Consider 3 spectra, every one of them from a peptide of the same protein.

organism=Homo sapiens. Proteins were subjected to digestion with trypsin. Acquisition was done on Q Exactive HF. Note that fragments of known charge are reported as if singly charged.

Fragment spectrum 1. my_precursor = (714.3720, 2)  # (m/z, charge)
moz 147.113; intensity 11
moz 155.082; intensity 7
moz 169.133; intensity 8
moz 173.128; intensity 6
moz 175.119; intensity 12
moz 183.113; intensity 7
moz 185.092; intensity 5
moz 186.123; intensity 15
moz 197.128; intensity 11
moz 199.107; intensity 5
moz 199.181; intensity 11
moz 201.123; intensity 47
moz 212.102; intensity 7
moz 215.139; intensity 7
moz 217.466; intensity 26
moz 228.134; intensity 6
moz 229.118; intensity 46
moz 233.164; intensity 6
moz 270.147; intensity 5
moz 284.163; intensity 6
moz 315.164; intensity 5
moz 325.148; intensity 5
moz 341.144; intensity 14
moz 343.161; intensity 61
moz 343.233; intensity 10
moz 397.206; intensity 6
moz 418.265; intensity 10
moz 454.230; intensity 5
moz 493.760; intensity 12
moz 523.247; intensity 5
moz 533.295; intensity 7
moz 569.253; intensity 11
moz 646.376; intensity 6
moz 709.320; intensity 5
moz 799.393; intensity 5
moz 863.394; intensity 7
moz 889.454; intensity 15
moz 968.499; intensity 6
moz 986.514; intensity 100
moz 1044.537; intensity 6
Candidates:
1. DLNVPGGEIDASLK (99%)
What each peak is: 147.11 = y1, 418.27 = y4, 533.30 = y5, 646.38 = y6, 889.45 = y9, 986.51 = y10, 493.76 = y10²⁺, 229.12 = b2, 343.16 = b3, 968.50 = y10-H2O, 325.15 = b3-H2O, 201.12 = a2, 315.16 = a3, 155.08 = int. PG, 169.13 = int. VP-CO, 197.13 = int. VP, 212.10 = int. PGG, 228.13 = int. LN, 341.14 = int. PGGE, 454.23 = int. PGGEI, 569.25 = int. PGGEID

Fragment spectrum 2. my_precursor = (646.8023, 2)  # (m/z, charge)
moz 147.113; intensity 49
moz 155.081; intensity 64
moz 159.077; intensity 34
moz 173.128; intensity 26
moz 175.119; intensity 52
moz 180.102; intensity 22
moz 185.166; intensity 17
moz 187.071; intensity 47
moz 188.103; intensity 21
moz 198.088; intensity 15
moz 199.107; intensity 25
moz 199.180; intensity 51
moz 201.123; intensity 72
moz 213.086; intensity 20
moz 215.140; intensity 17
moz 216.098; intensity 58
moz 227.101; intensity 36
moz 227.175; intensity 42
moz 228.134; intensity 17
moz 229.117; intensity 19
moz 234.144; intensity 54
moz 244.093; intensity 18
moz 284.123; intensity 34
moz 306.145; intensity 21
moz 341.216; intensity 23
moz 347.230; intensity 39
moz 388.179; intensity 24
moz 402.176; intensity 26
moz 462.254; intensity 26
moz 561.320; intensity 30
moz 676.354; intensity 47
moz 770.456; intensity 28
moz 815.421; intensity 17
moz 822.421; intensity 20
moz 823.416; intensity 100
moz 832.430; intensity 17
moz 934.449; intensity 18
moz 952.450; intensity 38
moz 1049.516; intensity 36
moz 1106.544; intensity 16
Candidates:
1. GEGPEFDVN(deam)LSK (99%)
What each peak is: 147.11 = y1, 234.14 = y2, 347.23 = y3, 462.25 = y4, 561.32 = y5, 676.35 = y6, 823.42 = y7, 952.45 = y8, 1049.52 = y9, 1106.54 = y10, 187.07 = b2, 244.09 = b3, 934.45 = y8-H2O, 159.08 = a2, 216.10 = a3, 155.08 = int. GP, 173.13 = int. LS-CO, 199.11 = int. PE-CO, 201.12 = int. LS, 227.10 = int. PE, 229.12 = int. N(deam)L, 284.12 = int. EGP

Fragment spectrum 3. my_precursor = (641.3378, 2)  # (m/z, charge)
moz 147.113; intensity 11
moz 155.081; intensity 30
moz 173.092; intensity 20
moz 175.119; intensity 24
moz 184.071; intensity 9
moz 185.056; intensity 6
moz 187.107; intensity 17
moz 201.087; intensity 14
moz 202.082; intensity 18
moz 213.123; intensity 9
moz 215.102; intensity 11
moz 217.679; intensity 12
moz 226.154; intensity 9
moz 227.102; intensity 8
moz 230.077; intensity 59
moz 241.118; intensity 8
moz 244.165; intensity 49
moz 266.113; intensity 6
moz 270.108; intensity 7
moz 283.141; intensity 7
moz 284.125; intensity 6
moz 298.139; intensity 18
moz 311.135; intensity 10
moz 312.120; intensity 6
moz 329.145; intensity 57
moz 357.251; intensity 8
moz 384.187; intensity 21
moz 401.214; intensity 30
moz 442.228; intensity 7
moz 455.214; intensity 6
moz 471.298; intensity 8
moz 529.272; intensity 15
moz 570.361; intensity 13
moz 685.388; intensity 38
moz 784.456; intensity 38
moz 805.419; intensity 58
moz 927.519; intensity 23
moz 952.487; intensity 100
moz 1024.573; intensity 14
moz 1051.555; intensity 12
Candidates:
1. AEGPE(me)VDVNLPK (90%)
What each peak is: 147.11 = y1, 244.17 = y2, 357.25 = y3, 471.30 = y4, 570.36 = y5, 685.39 = y6, 784.46 = y7, 927.52 = y8, 1024.57 = y9, 201.09 = b2, 226.15 = y2-H2O, 173.09 = a2, 266.11 = int. EGP-H2O, 284.13 = int. EGP, 298.14 = int. GPE(me), 329.15 = int. DVN, 442.23 = int. DVNL, 455.21 = int. PE(me)VD

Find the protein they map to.
Neuroblast differentiation-associated protein AHNAK (AHNAK, Q09666).